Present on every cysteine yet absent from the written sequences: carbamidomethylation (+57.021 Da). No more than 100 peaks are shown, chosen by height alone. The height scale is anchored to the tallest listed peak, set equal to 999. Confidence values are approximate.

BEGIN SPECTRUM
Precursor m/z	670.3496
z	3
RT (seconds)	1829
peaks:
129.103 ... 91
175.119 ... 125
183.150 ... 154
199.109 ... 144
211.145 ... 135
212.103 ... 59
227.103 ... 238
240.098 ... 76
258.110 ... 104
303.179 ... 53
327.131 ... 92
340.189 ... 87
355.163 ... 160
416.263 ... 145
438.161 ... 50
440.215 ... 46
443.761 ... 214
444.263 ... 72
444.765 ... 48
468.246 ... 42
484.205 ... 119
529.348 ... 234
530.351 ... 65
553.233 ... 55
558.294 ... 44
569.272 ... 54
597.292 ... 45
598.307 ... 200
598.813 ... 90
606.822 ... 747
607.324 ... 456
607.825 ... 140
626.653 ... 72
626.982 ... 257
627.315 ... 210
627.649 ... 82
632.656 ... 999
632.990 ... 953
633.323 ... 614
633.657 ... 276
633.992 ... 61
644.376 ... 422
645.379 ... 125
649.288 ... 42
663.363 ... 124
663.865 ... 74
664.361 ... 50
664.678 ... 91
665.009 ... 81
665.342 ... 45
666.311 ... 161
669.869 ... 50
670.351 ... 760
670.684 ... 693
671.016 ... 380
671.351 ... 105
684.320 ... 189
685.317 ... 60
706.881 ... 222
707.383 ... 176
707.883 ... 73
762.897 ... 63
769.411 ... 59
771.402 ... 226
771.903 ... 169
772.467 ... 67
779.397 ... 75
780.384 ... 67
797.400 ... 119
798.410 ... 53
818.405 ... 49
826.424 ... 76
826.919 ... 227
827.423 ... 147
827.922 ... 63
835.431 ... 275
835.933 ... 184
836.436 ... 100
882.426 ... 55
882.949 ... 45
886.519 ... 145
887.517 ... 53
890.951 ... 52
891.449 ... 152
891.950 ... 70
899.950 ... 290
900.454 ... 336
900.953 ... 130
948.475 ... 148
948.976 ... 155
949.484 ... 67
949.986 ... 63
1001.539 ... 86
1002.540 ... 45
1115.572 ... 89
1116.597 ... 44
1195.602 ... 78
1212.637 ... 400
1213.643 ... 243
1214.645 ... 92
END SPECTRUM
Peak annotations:
y1 +R	175.119
y2 +Q	303.179
y3 +L	416.263
y4 +I	529.348
y5 +D	644.376
y6 +K	772.467
y7 +N	886.519
y7++	443.761
y8 +D	1001.539
y9 +N	1115.572
y9++	558.294
y10 +P	1212.637
y10++	606.822
y11++ +L	663.363
y12++ +S	706.881
y13++ +E	771.402
y14++ +Q	835.431
y15++ +E	899.950
y16++ +P	948.475
y16+++	632.656
b2 +LP	211.145
b3 +E	340.189
b4 +Q	468.246
b5 +E	597.292
b6 +S	684.320
b7 +L	797.400
y10-NH3	1195.602
y10-NH3++	598.307
y13-NH3++	762.897
y14-H2O++	826.424
y14-NH3++	826.919
y15-H2O++	890.951
y15-NH3++	891.449
b6-H2O	666.311
b7-H2O	779.397
b7-NH3	780.384
a2	183.150
a7	769.411
precursor-NH3+++	664.678
precursor+++	670.351
int. PE-CO	199.109
int. PN	212.103
int. PE	227.103
int. EQ-H2O	240.098
int. EQ	258.110
int. PND	327.131
int. PEQ	355.163
int. LPND	440.215
int. PEQE	484.205
int. PNDNK	569.272
y7++ isotope	444.263
y7++ 2nd isotope	444.765
y4 isotope	530.351
y10-NH3++ isotope	598.813
y10++ isotope	607.324
y10++ 2nd isotope	607.825
y16+++ isotope	632.990
y16+++ 2nd isotope	633.323
y16+++ 3rd isotope	633.657
y5 isotope	645.379
y11++ isotope	663.865
y11++ 2nd isotope	664.361
precursor-NH3+++ isotope	665.009
precursor-NH3+++ 2nd isotope	665.342
precursor+++ isotope	670.684
precursor+++ 2nd isotope	671.016
precursor+++ 3rd isotope	671.351
b6 isotope	685.317
y12++ isotope	707.383
y12++ 2nd isotope	707.883
y13++ isotope	771.903
b7 isotope	798.410
y14-NH3++ isotope	827.423
y14-NH3++ 2nd isotope	827.922
y14++ isotope	835.933
y14++ 2nd isotope	836.436
y7 isotope	887.517
y15-NH3++ isotope	891.950
y15++ isotope	900.454
y15++ 2nd isotope	900.953
y16++ isotope	948.976
y16++ 2nd isotope	949.484
y16++ 3rd isotope	949.986
y8 isotope	1002.540
y10 isotope	1213.643
y10 2nd isotope	1214.645
Leading candidate: LPEQESLPNDNKDILQR (0.99)
Monoisotopic mass: 2008.0225 Da
Mass error: +2.2 ppm
Bonds covered: 16 of 16
Species: Homo sapiens
Precursor neutral mass: 2008.027 Da
Residues the ladder does not order: none

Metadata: Sample: Homo sapiens. The peptides result from digestion with trypsin. Fragmentation | HCD.